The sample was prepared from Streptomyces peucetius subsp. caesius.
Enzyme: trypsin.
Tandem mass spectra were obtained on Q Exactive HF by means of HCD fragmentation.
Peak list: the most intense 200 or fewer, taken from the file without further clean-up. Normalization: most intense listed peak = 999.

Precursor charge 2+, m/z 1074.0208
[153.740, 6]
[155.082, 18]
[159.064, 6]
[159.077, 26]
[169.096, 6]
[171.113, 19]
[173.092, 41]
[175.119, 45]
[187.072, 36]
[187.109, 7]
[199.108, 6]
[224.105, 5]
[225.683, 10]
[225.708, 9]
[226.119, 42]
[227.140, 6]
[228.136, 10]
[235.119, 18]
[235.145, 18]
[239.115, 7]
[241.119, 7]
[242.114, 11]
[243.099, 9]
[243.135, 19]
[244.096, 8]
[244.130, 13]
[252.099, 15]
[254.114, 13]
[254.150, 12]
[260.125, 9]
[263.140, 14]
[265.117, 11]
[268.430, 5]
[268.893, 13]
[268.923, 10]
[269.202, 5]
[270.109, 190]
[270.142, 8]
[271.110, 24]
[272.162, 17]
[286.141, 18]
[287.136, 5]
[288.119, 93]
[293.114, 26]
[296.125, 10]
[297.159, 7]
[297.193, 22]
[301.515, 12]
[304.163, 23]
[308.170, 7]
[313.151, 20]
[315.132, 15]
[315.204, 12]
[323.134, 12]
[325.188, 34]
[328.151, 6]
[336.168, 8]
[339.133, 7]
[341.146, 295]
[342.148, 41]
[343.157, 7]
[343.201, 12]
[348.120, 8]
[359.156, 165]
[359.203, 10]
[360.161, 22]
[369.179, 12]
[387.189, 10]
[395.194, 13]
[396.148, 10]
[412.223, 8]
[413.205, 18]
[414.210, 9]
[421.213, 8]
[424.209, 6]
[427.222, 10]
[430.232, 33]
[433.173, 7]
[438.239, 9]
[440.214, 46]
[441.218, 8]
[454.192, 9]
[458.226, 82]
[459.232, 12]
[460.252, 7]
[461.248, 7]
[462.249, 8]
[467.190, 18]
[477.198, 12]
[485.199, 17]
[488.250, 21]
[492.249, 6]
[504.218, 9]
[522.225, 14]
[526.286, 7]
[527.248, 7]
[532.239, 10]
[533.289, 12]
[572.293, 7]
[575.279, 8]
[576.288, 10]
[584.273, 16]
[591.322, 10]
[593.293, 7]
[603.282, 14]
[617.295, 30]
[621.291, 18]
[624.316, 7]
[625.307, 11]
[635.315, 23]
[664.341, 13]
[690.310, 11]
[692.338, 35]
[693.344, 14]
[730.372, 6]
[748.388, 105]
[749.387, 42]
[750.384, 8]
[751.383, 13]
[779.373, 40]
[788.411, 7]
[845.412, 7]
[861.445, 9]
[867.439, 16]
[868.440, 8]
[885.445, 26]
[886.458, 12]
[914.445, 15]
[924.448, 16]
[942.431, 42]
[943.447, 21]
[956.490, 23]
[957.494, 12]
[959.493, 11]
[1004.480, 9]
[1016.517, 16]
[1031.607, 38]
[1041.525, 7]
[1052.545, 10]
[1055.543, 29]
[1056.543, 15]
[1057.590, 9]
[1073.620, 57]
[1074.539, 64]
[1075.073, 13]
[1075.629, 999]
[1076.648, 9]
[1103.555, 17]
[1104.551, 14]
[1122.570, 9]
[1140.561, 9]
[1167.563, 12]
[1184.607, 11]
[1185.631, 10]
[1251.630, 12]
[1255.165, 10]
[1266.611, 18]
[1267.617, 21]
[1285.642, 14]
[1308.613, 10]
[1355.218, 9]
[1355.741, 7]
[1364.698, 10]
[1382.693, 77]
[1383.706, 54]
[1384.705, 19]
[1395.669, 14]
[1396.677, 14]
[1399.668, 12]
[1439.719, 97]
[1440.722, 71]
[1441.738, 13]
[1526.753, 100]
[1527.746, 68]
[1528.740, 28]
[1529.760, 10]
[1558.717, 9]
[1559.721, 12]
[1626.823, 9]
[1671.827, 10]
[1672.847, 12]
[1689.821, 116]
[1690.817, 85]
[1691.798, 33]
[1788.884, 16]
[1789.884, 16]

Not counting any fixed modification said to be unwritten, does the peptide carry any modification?
No reportable modification.

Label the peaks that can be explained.
155.082 int GP | 159.077 a2 | 171.113 int AV | 173.092 int AT | 187.072 b2 | 199.108 int PT | 224.105 int SGP-H2O | 226.119 int PGA | 228.136 int GAV | 235.119 int HP | 235.145 int VY-CO | 242.114 int SGP | 243.135 y2-H2O | 244.130 int ATA | 254.150 int TAV-H2O | 260.125 a3 | 263.140 int VY | 265.117 int YE-CO | 270.109 b3-H2O | 271.110 b3-H2O 13C | 272.162 int TAV | 288.119 b3 | 293.114 int YE | 308.170 int VAH | 325.188 int PGAV | 328.151 int PTE | 341.146 b4-H2O | 342.148 b4-H2O 13C | 343.201 int ATAV | 359.156 b4 | 360.161 b4 13C | 424.209 y3 | 427.222 int PTEV | 430.232 a5 | 440.214 b5-H2O | 441.218 b5-H2O 13C | 458.226 b5 | 459.232 b5 13C | 488.250 int PGAVY | 593.293 a6 | 603.282 b6-H2O | 617.295 int PGAVYE | 621.291 b6 | 635.315 int PTEVAH | 690.310 b7-H2O | 730.372 y7-H2O | 748.388 y7 | 749.387 y7 13C | 750.384 y7 13C2 | 845.412 y16 2+ | 867.439 y8-H2O | 868.440 y8-H2O 13C | 885.445 y8 | 956.490 y9 | 957.494 y9 13C | 1016.517 y20 2+ | 1055.543 y10 | 1056.543 y10 13C | 1184.607 y11 | 1267.617 y12-H2O | 1285.642 y12 | 1364.698 y13-H2O | 1382.693 y13 | 1383.706 y13 13C | 1384.705 y13 13C2 | 1399.668 b14 | 1439.719 y14 | 1440.722 y14 13C | 1441.738 y14 13C2 | 1526.753 y15 | 1527.746 y15 13C | 1528.740 y15 13C2 | 1671.827 y16-H2O | 1689.821 y16 | 1690.817 y16 13C | 1788.884 y17 | 1789.884 y17 13C

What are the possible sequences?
{"DATAVYSGPTEVAHPGAVYEI": "99%"}

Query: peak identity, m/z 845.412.
At m/z 845.412: y16 2+, corresponding to the last 16 residues (YSGPTEVAHPGAVYEI), charge 2+.

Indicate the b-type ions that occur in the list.
b2, b3, b4, b5, b6 and b14.

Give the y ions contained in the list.
y3, y7, y8, y9, y10, y11, y12, y13, y14, y15, y16, y17 and y20.

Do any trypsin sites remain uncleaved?
None.